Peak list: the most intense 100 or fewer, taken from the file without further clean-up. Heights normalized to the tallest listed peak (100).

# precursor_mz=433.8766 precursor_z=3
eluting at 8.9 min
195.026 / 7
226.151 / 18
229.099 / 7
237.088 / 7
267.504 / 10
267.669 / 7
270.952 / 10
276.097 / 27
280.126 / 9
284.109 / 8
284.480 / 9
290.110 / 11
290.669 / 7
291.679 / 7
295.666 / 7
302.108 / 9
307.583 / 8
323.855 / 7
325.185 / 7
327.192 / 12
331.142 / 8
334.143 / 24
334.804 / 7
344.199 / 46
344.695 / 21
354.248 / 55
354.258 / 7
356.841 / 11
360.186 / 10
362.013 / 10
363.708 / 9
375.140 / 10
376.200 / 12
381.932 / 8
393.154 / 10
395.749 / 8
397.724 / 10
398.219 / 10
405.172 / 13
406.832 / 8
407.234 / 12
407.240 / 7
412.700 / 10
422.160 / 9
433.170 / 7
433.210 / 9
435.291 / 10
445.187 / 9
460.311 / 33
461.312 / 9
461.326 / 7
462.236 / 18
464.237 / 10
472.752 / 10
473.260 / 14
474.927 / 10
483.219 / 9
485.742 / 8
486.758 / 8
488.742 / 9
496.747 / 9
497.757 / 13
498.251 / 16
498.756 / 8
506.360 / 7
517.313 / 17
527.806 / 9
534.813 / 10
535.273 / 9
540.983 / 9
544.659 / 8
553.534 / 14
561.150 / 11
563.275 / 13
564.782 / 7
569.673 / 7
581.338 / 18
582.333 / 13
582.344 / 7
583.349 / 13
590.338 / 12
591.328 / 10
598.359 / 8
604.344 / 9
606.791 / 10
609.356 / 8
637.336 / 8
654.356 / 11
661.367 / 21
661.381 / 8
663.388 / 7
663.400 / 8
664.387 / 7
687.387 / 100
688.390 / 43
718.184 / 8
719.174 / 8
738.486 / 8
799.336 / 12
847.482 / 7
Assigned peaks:
237.088,y2
334.143,y3
462.236,y4
590.338,y5
295.666,y5^2
687.387,y6
344.199,y6^2
497.757,y9^2
563.275,y10^2
606.791,y11^2
488.742,y9-H2O^2
354.248,int(PKK)
517.313,int(YPKK)
582.344,int(PKKPM)
688.390,y6+i
Leading candidate: SSMGSYPKKPMS, 99%
Mods: none | Chemical formula: C55H90N14O18S2 | Calculated mass: 1298.5999 Da | Mass error: +6.2 ppm | Source protein: Transcription factor A, mitochondrial (Tfam, P40630) | Taxon: Mus musculus | Observed mass: 1298.608 Da

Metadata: This sample is of Mus musculus origin. The sample: material: kidney; extract: endogenous peptide extract. The analysis was done without digesting the sample with a protease. Instrument: timsTOF HT.